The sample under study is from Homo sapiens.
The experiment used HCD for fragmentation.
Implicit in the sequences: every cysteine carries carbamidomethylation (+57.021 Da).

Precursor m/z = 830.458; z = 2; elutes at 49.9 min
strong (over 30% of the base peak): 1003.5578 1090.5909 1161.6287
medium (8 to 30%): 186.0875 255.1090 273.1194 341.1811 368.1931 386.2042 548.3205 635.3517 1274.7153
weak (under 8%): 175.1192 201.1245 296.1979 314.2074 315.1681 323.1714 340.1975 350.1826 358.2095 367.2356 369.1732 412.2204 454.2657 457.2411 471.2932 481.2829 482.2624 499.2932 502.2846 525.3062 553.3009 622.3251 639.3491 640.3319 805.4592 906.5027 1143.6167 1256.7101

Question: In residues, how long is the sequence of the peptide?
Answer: Residue count: 16.

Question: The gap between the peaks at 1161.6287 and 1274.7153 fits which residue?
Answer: A residue mass of 113.0841, that of leucine or isoleucine (L/I), matches the observed gap of 113.0866.

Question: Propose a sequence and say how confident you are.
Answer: ANSLLASPTGLSPYLR (prob. 0.98)

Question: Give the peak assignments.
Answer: 175.1192 (y1) | 186.0875 (b2) | 201.1245 (int(SL)) | 255.1090 (b3-H2O) | 273.1194 (b3) | 296.1979 (int(SLL-H2O)) | 314.2074 (int(SLL)) | 315.1681 (int(NSL)) | 358.2095 (a4) | 368.1931 (b4-H2O) | 369.1732 (b4-NH3) | 386.2042 (b4) | 471.2932 (a5) | 481.2829 (b5-H2O) | 482.2624 (b5-NH3) | 499.2932 (b5) | 502.2846 (y9++) | 548.3205 (y4) | 553.3009 (b6-NH3) | 635.3517 (y5) | 639.3491 (b7-H2O) | 640.3319 (b7-NH3) | 805.4592 (y7) | 906.5027 (y8) | 1003.5578 (y9) | 1090.5909 (y10) | 1143.6167 (y11-H2O) | 1161.6287 (y11) | 1256.7101 (y12-H2O) | 1274.7153 (y12)